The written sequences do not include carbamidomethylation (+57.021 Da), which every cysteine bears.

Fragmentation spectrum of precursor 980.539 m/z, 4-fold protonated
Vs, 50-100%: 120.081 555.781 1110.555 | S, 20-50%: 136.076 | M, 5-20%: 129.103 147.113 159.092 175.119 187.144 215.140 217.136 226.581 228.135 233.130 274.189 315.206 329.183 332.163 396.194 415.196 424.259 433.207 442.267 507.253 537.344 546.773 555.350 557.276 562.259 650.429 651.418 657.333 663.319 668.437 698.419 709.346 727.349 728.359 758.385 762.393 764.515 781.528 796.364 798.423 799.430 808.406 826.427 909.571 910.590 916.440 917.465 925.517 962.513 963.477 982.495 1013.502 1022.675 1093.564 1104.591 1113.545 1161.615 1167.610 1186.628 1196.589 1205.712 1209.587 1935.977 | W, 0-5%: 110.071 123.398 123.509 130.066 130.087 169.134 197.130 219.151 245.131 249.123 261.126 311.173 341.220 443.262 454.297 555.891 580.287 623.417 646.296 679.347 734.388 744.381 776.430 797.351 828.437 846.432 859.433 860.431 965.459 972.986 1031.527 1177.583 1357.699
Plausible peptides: {"TLNLLLLGALSLPTGYMLVPYATFFVPPGTGGGGGGTPAK": "90%"}
Molecular formula: C184H288N42O50S
Theoretical neutral mass: 3918.1005 Da
Backbone bonds with an ion: 16 of 39
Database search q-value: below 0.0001
Labelled peaks: immonium F (120.08), y1-H2O (129.10), y1-NH3 (130.09), immonium Y (136.08), y1 (147.11), a2 (187.14), b2-H2O (197.13), b2 (215.14), int ML-CO (217.14), y5-H2O++ (228.14), int PY-CO (233.13), int ML (245.13), int TF (249.12), int PY (261.13), b3-H2O (311.17), y3 (315.21), b3 (329.18), int PYA (332.16), int LNL (341.22), int TFF (396.19), b4-H2O (424.26), int PYAT (433.21), b4 (442.27), y13++ (507.25), b5-H2O (537.34), y14-H2O++ (546.77), b5 (555.35), y14++ (555.78), b6-H2O (650.43), b6-NH3 (651.42), int PTGYML (663.32), b6 (668.44), int PYATFF (727.35), y10 (758.39), b7 (781.53), y11 (859.43), y11 isotope (860.43), b9 (909.57), y12 (916.44), y13 (1013.50), b10 (1022.68), y14 (1110.56), y21 (1935.98)

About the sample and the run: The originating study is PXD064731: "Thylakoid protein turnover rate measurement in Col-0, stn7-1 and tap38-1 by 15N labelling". Derived from Arabidopsis thaliana. Sample details: strain: Col-0; genotype: wild type; treatment: 15N metabolic labelling. Cleavage enzyme: trypsin. Fragmentation was carried out by HCD, with Orbitrap Exploris 240 as the instrument.